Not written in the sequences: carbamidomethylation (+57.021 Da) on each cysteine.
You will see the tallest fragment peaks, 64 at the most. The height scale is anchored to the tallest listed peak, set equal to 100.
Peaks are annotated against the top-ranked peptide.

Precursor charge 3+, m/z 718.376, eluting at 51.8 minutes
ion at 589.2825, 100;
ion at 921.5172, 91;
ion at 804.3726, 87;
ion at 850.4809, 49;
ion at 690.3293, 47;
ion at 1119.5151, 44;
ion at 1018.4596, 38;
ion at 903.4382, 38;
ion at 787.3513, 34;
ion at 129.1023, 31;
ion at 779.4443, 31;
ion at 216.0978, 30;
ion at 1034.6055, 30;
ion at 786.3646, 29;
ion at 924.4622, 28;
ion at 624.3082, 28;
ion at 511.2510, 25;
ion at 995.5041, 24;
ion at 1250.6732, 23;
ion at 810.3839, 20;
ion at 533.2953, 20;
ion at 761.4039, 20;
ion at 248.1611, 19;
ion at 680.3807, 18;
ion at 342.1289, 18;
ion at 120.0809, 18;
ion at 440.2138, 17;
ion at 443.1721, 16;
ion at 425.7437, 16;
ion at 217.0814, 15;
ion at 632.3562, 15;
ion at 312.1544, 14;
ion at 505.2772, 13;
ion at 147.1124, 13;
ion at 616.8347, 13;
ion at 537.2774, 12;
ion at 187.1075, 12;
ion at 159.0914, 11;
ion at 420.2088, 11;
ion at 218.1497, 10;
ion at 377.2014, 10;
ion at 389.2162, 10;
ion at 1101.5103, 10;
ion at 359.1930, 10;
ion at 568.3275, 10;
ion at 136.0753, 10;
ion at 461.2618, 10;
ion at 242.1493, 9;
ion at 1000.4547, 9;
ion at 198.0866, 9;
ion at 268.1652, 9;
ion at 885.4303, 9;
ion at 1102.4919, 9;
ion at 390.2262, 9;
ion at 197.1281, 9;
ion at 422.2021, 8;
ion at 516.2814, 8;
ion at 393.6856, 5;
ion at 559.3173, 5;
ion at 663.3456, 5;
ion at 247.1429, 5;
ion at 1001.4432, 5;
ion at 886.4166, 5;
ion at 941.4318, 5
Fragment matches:
  147.1124 y1 +K
  248.1611 y2 +T
  377.2014 y3 +E
  589.2825 y5 +PD
  690.3293 y6 +T
  804.3726 y7 +N
  903.4382 y8 +V
  1018.4596 y9 +D
  1119.5151 y10 +T
  680.3807 b5
  779.4443 b6 +V
  390.2262 b6(2+)
  850.4809 b7 +A
  425.7437 b7(2+)
  921.5172 b8 +A
  461.2618 b8(2+)
  1034.6055 b9 +L
  568.3275 b10(2+) +T
  1250.6732 b11 +D
  129.1023 y1-18
  359.1930 y3-18
  786.3646 y7-18
  787.3513 y7-17
  393.6856 y7-18(2+)
  885.4303 y8-18
  886.4166 y8-17
  1000.4547 y9-18
  1001.4432 y9-17
  1101.5103 y10-18
  1102.4919 y10-17
  516.2814 b4-17
  663.3456 b5-17
  559.3173 b10-18(2+)
  616.8347 b11-18(2+)
  198.0866 internal NT-18
  216.0978 internal NT
  217.0814 internal TD
  242.1493 internal LQ
  247.1429 internal FV
  342.1289 internal PDE
  389.2162 internal LQF
  120.0809 imm(F)
  136.0753 imm(Y)
Peptide matches:
* KYLQFVAALTDVNTPDETK - 0.99
Modified residues: none; Elemental formula: C97H153N23O32; Explained intensity: 75%; Order not fixed by the main ion series: K1-F5, P15-D16

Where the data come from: Derived from Homo sapiens. The digesting enzyme was trypsin. The method of fragmentation was HCD.